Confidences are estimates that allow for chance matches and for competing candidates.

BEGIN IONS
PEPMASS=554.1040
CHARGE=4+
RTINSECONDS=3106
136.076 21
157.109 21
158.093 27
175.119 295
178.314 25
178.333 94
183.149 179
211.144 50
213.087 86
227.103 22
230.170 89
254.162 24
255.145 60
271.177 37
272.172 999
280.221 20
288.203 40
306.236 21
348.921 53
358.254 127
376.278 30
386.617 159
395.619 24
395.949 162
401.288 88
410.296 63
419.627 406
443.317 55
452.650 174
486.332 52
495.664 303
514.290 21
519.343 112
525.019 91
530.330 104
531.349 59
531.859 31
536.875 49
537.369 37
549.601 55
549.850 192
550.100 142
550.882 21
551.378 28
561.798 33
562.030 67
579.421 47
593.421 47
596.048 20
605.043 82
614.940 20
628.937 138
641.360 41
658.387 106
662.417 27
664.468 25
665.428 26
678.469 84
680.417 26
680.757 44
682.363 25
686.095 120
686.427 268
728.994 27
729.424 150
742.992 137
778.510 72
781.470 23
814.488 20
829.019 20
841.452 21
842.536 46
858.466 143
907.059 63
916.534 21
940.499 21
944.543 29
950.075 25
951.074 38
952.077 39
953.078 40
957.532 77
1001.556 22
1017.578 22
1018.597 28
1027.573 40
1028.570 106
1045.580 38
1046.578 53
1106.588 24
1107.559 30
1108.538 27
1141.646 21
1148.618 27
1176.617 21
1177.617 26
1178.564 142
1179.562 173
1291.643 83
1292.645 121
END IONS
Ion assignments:
mz,ion
157.109,y1-18
158.093,y1-17
175.119,y1
230.170,tag ion
271.177,y2-17
288.203,y2
358.254,b3^3
395.949,b4^3
401.288,y3
419.627,b5^3
452.650,b6^3
495.664,b7^3
519.343,b8^3
530.330,y4
536.875,b3^2
549.601,precursor-18^4
549.850,precursor-17^4
550.100,precursor-17^4 13C
562.030,b9^3
593.421,b4^2
605.043,b10^3
628.937,b5^2
641.360,y5-17
658.387,y5
678.469,b6^2
729.424,y6
742.992,b7^2
778.510,b8^2
842.536,b9^2
858.466,y7
907.059,b10^2
940.499,y8-17
957.532,y8
1028.570,y9
1141.646,y10
Leading candidate: (tmt)-K(tmt)K(tmt)QIAVEAQEILR (firm)
Modifications: a TMT 6/10/11-plex tag on the N-terminus, a TMT 6/10/11-plex tag on K1 and a TMT 6/10/11-plex tag on K2; Error: -0.3 ppm; Intensity explained: 48%; Bond coverage: 10 of 12; Protein: Flotillin-2 (FLOT2, Q14254); Species: Homo sapiens; Observed mass: 2212.387 Da

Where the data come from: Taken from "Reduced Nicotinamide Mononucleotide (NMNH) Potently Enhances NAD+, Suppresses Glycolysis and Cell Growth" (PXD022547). Taxon: Homo sapiens. The sample: material: cultured cells. Protein digestion was performed with trypsin. MS2 spectra: HCD, acquired on Orbitrap Fusion Lumos.